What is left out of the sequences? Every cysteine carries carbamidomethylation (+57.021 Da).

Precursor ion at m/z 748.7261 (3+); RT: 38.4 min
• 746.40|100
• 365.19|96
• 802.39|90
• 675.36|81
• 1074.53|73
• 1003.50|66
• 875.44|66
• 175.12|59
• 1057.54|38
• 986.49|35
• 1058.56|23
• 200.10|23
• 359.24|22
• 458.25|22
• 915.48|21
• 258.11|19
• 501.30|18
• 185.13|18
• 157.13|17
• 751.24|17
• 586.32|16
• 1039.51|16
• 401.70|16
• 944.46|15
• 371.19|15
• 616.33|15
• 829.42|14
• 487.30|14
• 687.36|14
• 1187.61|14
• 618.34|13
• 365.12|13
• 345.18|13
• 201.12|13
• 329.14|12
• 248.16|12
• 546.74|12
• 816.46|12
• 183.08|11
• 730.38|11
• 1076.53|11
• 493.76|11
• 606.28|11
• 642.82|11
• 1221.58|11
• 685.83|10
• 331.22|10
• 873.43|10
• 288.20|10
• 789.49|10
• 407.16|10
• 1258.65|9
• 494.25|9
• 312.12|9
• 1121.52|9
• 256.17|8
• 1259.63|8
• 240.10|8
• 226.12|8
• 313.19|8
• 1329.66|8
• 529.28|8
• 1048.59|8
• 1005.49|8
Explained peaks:
157.13,internal-IA-28
175.12,y1
185.13,internal-IA
200.10,internal-AQ
201.12,internal-IS
240.10,internal-QE-18
256.17,internal-IAA
258.11,internal-QE
288.20,y2
313.19,internal-IAQ
329.14,internal-AQE
345.18,b3
359.24,y3
365.19,y7-17^2
371.19,internal-AADI
401.70,b8^2
458.25,b9^2
487.30,y4
493.76,b10^2
529.28,b11^2
616.33,b6
618.34,y5
675.36,y6
687.36,b7
746.40,y7
802.39,b8
875.44,y8
915.48,b9
1003.50,y9
1057.54,b11
1074.53,y10
1187.61,y11
1258.65,y12
Peptide: TDKISAADIAAIAQEAGMQAIR (0.99)
Formula: C94H162N28O33S
Calculated monoisotopic mass: 2243.1580 Da
Precursor error: -0.7 ppm
Share of listed intensity explained: 72%
Neutral mass: 2243.156 Da

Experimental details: Taxon: Plasmodium falciparum 3D7. Sample details: genotype: episomal PfRbx1-myc expression; treatment: Myc-Trap immunoprecipitation; extract: anti-Myc immunoprecipitate eluate. Protease for the digest: trypsin. Instrument used: Q Exactive HF. Fragmentation used: HCD.